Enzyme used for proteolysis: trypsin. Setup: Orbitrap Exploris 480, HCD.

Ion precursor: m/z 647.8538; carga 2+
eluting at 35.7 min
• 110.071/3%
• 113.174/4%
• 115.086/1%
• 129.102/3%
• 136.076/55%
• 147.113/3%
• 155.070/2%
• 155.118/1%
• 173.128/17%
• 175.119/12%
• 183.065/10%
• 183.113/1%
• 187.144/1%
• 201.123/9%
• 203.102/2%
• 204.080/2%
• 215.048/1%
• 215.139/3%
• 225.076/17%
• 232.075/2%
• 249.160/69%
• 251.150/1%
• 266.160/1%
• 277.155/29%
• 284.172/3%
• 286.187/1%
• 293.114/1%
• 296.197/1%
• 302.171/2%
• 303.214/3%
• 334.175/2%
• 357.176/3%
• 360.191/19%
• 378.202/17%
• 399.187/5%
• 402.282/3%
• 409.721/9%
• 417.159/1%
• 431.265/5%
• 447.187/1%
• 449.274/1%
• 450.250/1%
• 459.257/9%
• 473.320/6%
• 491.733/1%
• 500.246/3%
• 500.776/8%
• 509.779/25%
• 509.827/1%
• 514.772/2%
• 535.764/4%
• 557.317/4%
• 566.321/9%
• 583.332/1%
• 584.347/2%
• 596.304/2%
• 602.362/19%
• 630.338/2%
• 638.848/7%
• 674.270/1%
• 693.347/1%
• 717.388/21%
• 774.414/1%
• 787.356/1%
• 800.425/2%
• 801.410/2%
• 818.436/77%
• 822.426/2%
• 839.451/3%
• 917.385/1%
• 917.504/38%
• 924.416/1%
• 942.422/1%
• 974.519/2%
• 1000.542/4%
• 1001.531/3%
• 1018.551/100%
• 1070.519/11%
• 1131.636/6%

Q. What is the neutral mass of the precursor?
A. Applying (m/z − 1.00728) × 2 yields 1293.693 Da.

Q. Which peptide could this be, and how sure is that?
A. YLTVTDEAVKR - 0.99

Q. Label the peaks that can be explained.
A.
136.076	imm Y
173.128	internal-TV-28
175.119	y1
183.113	internal-TV-18
187.144	internal-LT-28
201.123	internal-TV
215.139	internal-LT
249.160	a2
277.155	b2
286.187	y2-17
302.171	internal-TVT
303.214	y2
360.191	b3-18
378.202	b3
402.282	y3
409.721	y7^2
417.159	internal-TDEA
450.250	y8-18^2
459.257	y8^2
473.320	y4
500.776	y9-18^2
509.779	y9^2
557.317	y10-18^2
566.321	y10^2
584.347	y5-18
602.362	y5
638.848	parent-18^2
693.347	b6
717.388	y6
800.425	y7-18
801.410	y7-17
818.436	y7
917.504	y8
1000.542	y9-18
1001.531	y9-17
1018.551	y9
1131.636	y10

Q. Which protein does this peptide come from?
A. MATH domain-containing protein (HID58_031967, A0ABQ8BWT5, Brassica napus), residues 466 to 476 (not unique: other genes encoding it, 3).

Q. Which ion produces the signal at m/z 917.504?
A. The ion observed at m/z 917.504 is y8. It represents the last 8 residues (VTDEAVKR), charge 1+.